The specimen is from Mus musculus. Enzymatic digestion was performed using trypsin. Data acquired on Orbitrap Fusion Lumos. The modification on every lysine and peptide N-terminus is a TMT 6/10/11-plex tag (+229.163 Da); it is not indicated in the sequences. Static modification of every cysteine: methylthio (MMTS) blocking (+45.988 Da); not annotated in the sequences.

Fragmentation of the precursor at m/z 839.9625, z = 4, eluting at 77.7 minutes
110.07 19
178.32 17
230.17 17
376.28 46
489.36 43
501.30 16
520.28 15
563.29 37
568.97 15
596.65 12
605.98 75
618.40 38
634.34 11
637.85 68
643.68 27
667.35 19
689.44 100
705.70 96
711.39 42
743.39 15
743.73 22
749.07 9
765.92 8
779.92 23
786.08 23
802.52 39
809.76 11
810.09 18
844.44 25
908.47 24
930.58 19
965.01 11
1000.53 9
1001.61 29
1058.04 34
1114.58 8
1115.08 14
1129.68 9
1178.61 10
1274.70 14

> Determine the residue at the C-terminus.
Lysine (K)

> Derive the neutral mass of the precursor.
3355.821 Da, which is the difference m/z − 1.00728 multiplied by 4.

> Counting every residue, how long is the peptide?
The peptide has 24 residues.

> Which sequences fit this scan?
1. KLEGDASDFHEQIADLQAQIAELK [99%]

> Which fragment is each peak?
imm(H) = 110.07 | cleaved tag = 230.17 | y1+ = 376.28 | y2+ = 489.36 | b5++ = 501.30 | b10+++ = 520.28 | b11+++ = 563.29 | b12+++ = 605.98 | y3+ = 618.40 | b8++ = 637.85 | b13+++ = 643.68 | b14+++ = 667.35 | y4+ = 689.44 | b15+++ = 705.70 | b9++ = 711.39 | b16+++ = 743.39 | b16+++ isotope = 743.73 | b10++ = 779.92 | b17+++ = 786.08 | y5+ = 802.52 | b18+++ = 809.76 | b18+++ isotope = 810.09 | b11++ = 844.44 | b12++ = 908.47 | y6+ = 930.58 | b13++ = 965.01 | b14++ = 1000.53 | b15++ = 1058.04 | b16++ = 1114.58 | b16++ isotope = 1115.08 | y8+ = 1129.68 | b17++ = 1178.61 | b8+ = 1274.70